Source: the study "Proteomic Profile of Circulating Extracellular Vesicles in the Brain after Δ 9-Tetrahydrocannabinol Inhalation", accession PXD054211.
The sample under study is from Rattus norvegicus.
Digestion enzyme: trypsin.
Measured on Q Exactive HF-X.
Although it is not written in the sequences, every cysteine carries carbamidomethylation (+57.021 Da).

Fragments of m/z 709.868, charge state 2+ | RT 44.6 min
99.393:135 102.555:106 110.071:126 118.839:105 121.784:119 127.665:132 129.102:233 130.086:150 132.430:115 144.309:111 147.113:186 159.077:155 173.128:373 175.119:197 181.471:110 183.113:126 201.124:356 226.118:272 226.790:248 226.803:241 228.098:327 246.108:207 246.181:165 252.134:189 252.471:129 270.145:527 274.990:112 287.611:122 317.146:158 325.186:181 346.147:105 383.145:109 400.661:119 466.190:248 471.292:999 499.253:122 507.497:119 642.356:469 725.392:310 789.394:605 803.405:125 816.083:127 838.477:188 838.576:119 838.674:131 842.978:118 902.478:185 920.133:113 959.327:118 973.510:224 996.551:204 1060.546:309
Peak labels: y1-H2O at 129.102; y1-NH3 at 130.086; y1 at 147.113; SA internal at 159.077; a2 at 173.128; b2-H2O at 183.113; b2 at 201.124; PQ internal at 226.118; SSA-H2O internal at 228.098; SSA internal at 246.108; y2 at 246.181; b3-H2O at 270.145; SASA internal at 317.146; PQV internal at 325.186; y4 at 471.292; b6-H2O at 499.253; y6 at 642.356; y7-CH4SO at 725.392; y7 at 789.394; y8-CH4SO at 838.477; y8 at 902.478; y9 at 973.510; y10-CH4SO at 996.551; y10 at 1060.546
Suggested sequence: LSSASAIM[Oxidation]GNPQVK - 99%
Molecular formula: C59H103N17O21S; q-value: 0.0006; Protein match: Hemoglobin subunit beta-2 (P11517); Protein positions: 49-62; Termini: one end was not made by the enzyme